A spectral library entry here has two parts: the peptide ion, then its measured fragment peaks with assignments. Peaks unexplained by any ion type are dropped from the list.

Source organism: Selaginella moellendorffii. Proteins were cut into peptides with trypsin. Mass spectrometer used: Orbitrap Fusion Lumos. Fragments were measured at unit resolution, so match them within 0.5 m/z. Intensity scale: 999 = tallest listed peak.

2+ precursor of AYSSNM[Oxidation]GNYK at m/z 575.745
207.2 66 a2
235.2 62 b2
449.9 91 y8-H2O(2+)
458.9 382 y8(2+)
567.0 999 prec-H2O(2+)
628.3 84 y5
742.5 105 y6
829.6 156 y7
830.6 72 y7 isotope
916.6 670 y8
917.6 282 y8 isotope
P(correct): 99%